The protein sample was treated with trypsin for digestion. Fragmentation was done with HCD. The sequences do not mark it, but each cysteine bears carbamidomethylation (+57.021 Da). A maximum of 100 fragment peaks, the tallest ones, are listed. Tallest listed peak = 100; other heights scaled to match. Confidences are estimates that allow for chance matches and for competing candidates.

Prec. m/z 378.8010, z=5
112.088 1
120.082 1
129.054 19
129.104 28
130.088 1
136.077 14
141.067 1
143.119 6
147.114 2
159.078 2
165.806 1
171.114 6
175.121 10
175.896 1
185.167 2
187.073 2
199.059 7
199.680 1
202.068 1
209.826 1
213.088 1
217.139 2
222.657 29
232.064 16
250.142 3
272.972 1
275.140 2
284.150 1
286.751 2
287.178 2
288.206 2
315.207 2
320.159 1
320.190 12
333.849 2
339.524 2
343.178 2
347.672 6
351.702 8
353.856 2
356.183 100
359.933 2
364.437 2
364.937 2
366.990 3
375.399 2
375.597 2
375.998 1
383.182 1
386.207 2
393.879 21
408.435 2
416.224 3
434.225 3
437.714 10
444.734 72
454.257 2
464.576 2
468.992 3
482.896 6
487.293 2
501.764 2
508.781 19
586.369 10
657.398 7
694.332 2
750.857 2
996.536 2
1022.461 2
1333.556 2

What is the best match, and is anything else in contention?
RGERPDYKGEEELRR, probability 99%

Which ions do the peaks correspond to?
b6(2+) 356.183 | y7(2+) 444.734 | y3(2+) 222.657 | y9(3+) 393.879 | y8(2+) 508.781 | immonium Y 136.077 | y1 175.121 | b7(2+) 437.714 | y5(2+) 351.702 | b6-17(2+) 347.672 | b12(3+) 482.896 | b4(2+) 250.142 | y6(2+) 416.224 | p-17(5+) 375.399 | y11(3+) 464.576 | p-17(5+) 13C 375.597 | y8(3+) 339.524 | y4(2+) 287.178 | b6-17 694.332 | b8(2+) 501.764 | b9(3+) 353.856 | int. GE 187.073 | b3 343.178 | int. GE-28 159.078 | int. PD 213.088 | immonium R-17 112.088